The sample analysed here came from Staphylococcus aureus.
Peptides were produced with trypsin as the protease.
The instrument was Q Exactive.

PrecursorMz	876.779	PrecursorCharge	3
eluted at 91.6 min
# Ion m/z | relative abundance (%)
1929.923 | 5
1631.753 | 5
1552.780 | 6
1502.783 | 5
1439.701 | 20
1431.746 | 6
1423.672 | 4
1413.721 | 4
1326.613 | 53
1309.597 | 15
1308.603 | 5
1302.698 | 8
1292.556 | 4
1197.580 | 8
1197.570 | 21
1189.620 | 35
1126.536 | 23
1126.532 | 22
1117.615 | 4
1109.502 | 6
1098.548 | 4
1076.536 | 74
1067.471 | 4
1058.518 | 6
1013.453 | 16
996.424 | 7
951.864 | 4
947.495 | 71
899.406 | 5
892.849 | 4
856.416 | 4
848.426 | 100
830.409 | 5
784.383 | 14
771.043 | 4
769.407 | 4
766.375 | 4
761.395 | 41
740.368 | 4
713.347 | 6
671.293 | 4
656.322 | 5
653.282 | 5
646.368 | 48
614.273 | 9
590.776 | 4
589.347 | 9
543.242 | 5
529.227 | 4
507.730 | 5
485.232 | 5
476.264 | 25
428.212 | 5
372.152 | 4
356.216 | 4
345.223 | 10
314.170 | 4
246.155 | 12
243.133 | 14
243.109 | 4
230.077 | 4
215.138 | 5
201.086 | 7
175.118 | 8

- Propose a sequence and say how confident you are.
  1) IENQEGIDNIAEILEVSDGLMVAR: 0.99

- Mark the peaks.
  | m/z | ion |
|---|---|
| 848.426 | y8 |
| 1076.536 | y10 |
| 947.495 | y9 |
| 1326.613 | b12 |
| 646.368 | y6 |
| 761.395 | y7 |
| 1189.620 | y11 |
| 476.264 | y4 |
| 1126.536 | b10 |
| 1197.570 | b11 |
| 1439.701 | b13 |
| 1013.453 | b9 |
| 1309.597 | b12-NH3 |
| 243.133 | b2 |
| 784.383 | b7 |
| 246.155 | y2 |
| 345.223 | y3 |
| 614.273 | b5 |
| 589.347 | y5 |
| 175.118 | y1 |
| 1302.698 | y12 |
| 996.424 | b9-NH3 |
| 201.086 | int. AE |
| 1431.746 | y13 |
| 1109.502 | b10-NH3 |
| 1058.518 | y10-H2O |
| 1552.780 | b14 |
| 215.138 | a2 |
| 830.409 | y8-H2O |
| 485.232 | b4 |
| 1502.783 | y14 |
| 428.212 | int. QEGI |
| 899.406 | b8 |
| 653.282 | b6-H2O |
| 1308.603 | b12-H2O |
| 356.216 | int. EIL |
| 243.109 | int. NQ |
| 314.170 | int. IAE |
| 230.077 | int. DN |
| 766.375 | b7-H2O |
| 372.152 | int. ENQ |
| 671.293 | b6 |

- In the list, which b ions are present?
  b2, b4, b5, b6, b7, b8, b9, b10, b11, b12, b13 and b14.

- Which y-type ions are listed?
  y1, y2, y3, y4, y5, y6, y7, y8, y9, y10, y11, y12, y13 and y14.

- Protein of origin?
  Pyruvate kinase (pyk, Q99TG5), residues 220 to 243.